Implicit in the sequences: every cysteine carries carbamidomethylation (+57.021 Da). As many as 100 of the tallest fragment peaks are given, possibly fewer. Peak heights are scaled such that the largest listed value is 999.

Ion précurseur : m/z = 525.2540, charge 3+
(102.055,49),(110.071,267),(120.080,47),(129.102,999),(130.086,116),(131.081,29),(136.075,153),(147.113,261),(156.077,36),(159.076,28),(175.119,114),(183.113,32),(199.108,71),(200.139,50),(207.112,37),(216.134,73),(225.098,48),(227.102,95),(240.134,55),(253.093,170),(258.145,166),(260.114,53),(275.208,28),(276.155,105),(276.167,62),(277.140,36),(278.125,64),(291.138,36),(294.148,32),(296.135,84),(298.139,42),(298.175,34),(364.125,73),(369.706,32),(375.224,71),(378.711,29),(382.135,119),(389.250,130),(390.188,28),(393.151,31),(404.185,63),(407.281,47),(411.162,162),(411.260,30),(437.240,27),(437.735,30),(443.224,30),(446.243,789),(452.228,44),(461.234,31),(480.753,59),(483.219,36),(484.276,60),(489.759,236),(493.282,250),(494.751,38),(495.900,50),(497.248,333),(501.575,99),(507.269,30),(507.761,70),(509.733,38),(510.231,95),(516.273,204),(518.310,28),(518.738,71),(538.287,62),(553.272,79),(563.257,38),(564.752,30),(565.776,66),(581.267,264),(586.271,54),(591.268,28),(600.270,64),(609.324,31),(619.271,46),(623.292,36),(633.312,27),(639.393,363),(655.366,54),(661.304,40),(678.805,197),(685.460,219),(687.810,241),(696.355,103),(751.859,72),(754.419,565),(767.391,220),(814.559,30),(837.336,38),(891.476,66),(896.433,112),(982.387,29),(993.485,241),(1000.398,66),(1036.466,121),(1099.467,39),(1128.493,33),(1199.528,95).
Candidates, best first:
1) AKEDHPEASAYVEK - 99%
Modifications: none; Formula: C68H104N18O25; Theoretical neutral mass: 1572.7420 Da; Error: -1.2 ppm; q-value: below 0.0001; Measured neutral mass: 1572.740 Da
Peak annotations:
ion	m/z
y1-H2O	129.102
y9++	497.248
Imm-H	110.071
b5	581.267
y1	147.113
y12++	687.810
y9	993.485
y7	767.391
y12-H2O++	678.805
y2-H2O	258.145
Imm-Y	136.075
b10	1036.466
internal EDH	382.135
y1-NH3	130.086
y8	896.433
y2	276.155
y6	696.355
y13+++	501.575
internal KEDH	510.231
b11	1199.528
a5	553.272
internal EDH-H2O	364.125
y13++	751.859
y3	375.224
b10++	518.738
y10++	565.776
b11++	600.270
b7++	404.185
y4	538.287
b2	200.139
Imm-E	102.055
internal PEASAY	619.271
internal PEA	298.139
b5-H2O	563.257
b10-H2O++	509.733
y11++	623.292
b5++	291.138
b9++	483.219
b2-NH3	183.113
y5	609.324
b11-H2O++	591.268
Probable co-eluting peptide: ASHDLHLTR, 2+, precursor 525.28. Ions: b2 159.076, y1 175.119, y2 276.167, b3 296.135, y3 389.250, b4 411.162, y5 639.393, b6 661.304, y6 754.419, y7 891.476

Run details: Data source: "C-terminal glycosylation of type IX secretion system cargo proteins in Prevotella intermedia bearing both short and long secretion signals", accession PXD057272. This one is from Prevotella intermedia ATCC 25611 = DSM 20706. Recorded for this sample: strain: ATCC 25611; medium: brain-heart infusion and tryptic soy broth with hemin, vitamin K and cysteine; time: 24 h growth. Peptides were generated by digestion with trypsin. What were the spectra measured on? Orbitrap Fusion Lumos.